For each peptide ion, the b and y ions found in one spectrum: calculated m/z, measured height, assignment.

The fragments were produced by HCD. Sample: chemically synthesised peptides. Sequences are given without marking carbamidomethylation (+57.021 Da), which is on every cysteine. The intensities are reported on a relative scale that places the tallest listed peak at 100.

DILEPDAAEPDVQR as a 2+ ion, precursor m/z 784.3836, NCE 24
229.1183 20 b2
303.1775 1 y2
342.2024 24 b3
402.2459 2 y3
471.2449 18 b4
549.2647 46 y10++
613.7860 6 y11++
614.3256 17 y5
670.3281 3 y12++
743.3682 8 y6
754.3618 2 b7
814.4053 9 y7
825.3989 2 b8
885.4424 5 y8
954.4415 3 b9
1000.4694 3 y9
1097.5222 100 y10
1226.5648 8 y11
1339.6488 2 y12

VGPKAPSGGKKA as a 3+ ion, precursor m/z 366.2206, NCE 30
157.0972 33 b2
202.1368 2 y4++
218.1499 42 y2
227.1446 3 b5++
230.6475 9 y5++
275.6710 6 b6++
322.6899 19 y7++
346.2449 6 y3
358.2085 5 y8++
382.2449 13 b4
403.2664 9 y4
422.2560 20 y9++
440.2560 3 b10++
453.2820 47 b5
460.2878 36 y5
470.7823 39 y10++
499.2931 100 y11++
504.3035 3 b11++
547.3198 36 y6
644.3726 94 y7
715.4097 50 y8
843.5047 12 y9

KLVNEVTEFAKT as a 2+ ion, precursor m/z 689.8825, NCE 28
120.0655 9 y1
242.1863 17 b2
248.1605 57 y2
319.1976 17 y3
341.2547 17 b3
455.2976 6 b4
466.2660 17 y4
584.3402 9 b5
595.3086 9 y5
630.3533 23 b11++
683.4086 17 b6
696.3563 20 y6
784.4564 11 b7
795.4247 14 y7
913.4989 34 b8
924.4673 14 y8
1038.5103 26 y9
1060.5674 37 b9
1131.6045 100 b10
1137.5786 43 y10
1250.6627 17 y11

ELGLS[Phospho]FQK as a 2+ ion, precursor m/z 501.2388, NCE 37
147.1128 100 y1
275.1714 24 y2
422.2398 47 y3
589.2382 24 y4
759.3437 13 y6

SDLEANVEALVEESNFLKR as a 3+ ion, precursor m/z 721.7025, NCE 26
175.1190 2 y1
203.0663 18 b2
303.2139 1 y2
316.1503 20 b3
445.1929 11 b4
516.2300 4 b5
561.3011 2 y9++
617.8431 3 y10++
630.2729 1 b6
653.3617 6 y11++
717.8830 24 y12++
729.3414 2 b7
764.4413 3 y6
767.4172 17 y13++
824.4387 41 y14++
859.9572 100 y15++
893.4839 4 y7
924.4785 68 y16++
981.0206 24 y17++
1022.5266 8 y8
1038.5341 2 y18++
1121.5950 5 y9
1234.6790 2 y10
1305.7162 2 y11
1434.7587 2 y12

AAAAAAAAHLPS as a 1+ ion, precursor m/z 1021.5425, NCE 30
203.1026 2 y2
214.1186 2 b3
285.1557 7 b4
316.1867 2 y3
356.1928 15 b5
427.2299 28 b6
453.2456 16 y4
498.2671 51 b7
524.2827 9 y5
569.3042 46 b8
595.3198 2 y6
666.3569 2 y7
706.3631 100 b9
819.4471 92 b10

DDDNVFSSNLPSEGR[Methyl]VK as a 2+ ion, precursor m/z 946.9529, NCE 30
231.0612 6 b2
346.0881 8 b3
460.1310 36 b4
473.3195 13 y4
550.8066 1 y10++
559.1995 36 b5
594.3226 4 y11++
602.3621 2 y5
667.8568 11 y12++
689.3940 6 y6
706.2679 8 b6
717.3910 5 y13++
774.4125 9 y14++
786.4468 100 y7
793.2999 3 b7
831.9259 6 y15++
889.4394 6 y16++
899.5309 19 y8
994.3748 3 b9
1013.5738 18 y9
1100.6058 27 y10
1107.4589 11 b10
1187.6378 54 y11
1334.7063 63 y12
1433.7747 4 y13

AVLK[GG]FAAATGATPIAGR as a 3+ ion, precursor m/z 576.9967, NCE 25
171.1128 21 b2
175.1190 4 y1
257.1608 31 y5++
284.1969 5 b3
303.1775 7 y3
307.6847 10 y6++
408.2423 3 b7++
416.2616 5 y4
422.2378 5 y9++
513.3143 100 y5
522.7955 6 b10++
526.3348 7 b4
558.3140 13 b11++
602.3276 3 y13++
608.8379 3 b12++
614.3621 28 y6
685.3992 12 y7
723.3966 8 y14++
742.4206 37 y8
779.9387 16 y15++
815.4774 8 b7
843.4683 13 y9
886.5145 12 b8
987.5622 5 b9
1044.5836 6 b10
1115.6207 8 b11
1216.6685 5 b12